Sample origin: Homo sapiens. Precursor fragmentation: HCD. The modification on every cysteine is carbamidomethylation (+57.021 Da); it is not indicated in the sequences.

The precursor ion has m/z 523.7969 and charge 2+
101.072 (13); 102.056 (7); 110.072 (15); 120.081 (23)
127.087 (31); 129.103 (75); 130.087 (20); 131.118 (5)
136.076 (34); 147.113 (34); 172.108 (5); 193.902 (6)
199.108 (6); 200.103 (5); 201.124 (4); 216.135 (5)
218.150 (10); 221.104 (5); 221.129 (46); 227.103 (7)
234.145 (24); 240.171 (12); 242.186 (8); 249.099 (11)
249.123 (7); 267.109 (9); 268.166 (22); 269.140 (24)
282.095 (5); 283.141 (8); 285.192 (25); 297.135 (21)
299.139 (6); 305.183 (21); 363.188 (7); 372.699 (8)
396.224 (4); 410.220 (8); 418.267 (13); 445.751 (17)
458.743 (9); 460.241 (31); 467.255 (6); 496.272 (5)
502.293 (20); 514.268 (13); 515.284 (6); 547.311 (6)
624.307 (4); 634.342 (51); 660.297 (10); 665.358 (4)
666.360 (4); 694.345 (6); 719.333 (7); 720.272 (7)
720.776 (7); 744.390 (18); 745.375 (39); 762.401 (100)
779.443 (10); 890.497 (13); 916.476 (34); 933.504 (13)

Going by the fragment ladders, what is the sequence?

Precursor at m/z 523.7969 and 2+, hence neutral mass 1045.579 Da.

y series, C-terminal end first, starting from the mass of water plus a proton (19.018):
y1 147.113: +128.095 = K
y2 234.145: +87.032 = S
y3 305.183: +71.038 = A
y4 418.267: +113.084 = L/I
y5 547.311: +129.044 = a mass that would fit E
y6 634.342: +87.031 = S
y7 762.401: +128.059 = Q
y8 890.497: +128.096 = K
Step from the last y ion to MH+: 156.09 = R

So far the sequence reads RKQS[129.044]LASK, with masses in place of the unread parts. I and L are not distinguished.

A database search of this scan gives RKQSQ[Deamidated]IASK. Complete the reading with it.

129.044: Q[Deamidated], 129.043 by calculation
Whole peptide: calculated 1045.588 Da, measured 1045.579.

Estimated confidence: 0.90
Fragment assignments: {"y1": 147.113, "y2": 234.145, "y3": 305.183, "y4": 418.267, "y5": 547.311, "y6": 634.342, "y7": 762.401, "y8": 890.497, "y8^2+": 445.751, "y1-18": 129.103, "y1-17": 130.087, "y2-18": 216.135, "y4-17^2+": 201.124, "y7-18": 744.390, "y7-17": 745.375, "y7-18^2+": 372.699, "p-17^2+": 515.284, "Q immonium": 101.072}